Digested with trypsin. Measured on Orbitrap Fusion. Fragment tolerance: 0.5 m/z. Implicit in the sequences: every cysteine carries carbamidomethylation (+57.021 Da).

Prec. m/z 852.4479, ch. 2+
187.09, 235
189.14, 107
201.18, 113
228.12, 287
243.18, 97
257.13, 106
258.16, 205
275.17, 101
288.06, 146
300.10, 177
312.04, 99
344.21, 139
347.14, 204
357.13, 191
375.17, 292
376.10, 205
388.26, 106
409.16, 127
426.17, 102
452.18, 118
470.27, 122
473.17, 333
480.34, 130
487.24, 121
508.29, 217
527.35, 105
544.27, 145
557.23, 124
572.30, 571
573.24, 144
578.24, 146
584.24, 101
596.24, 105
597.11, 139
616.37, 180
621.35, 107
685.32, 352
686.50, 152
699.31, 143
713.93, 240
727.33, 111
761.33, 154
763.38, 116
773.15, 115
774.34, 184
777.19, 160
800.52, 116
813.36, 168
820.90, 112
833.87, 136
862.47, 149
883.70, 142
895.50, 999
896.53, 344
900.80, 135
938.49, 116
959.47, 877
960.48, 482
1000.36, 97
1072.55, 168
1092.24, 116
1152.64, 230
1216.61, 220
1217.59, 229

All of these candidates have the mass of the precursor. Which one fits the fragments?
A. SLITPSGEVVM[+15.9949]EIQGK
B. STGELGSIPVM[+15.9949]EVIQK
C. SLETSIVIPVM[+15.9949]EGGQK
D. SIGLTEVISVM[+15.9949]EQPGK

Option B: STGELGSIPVM[+15.9949]EVIQK. Matched fragment ions of the b and y series: 3 for A, 13 for B, 2 for C and 5 for D.

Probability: 0.99
Peak assignments: 189.14 (b2) | 228.12 (b3-H2O) | 257.13 (y2-H2O) | 258.16 (y2-NH3) | 275.17 (y2) | 347.14 (a4) | 357.13 (b4-H2O) | 375.17 (b4) | 388.26 (y3) | 470.27 (y4-NH3 or b5-H2O) | 480.34 (y8 2+) | 487.24 (y4) | 616.37 (y5) | 727.33 (b8-H2O) | 763.38 (y6) | 862.47 (y7) | 959.47 (y8) | 960.48 (y8 M+1) | 1072.55 (y9) | 1216.61 (y11) | 1217.59 (b12)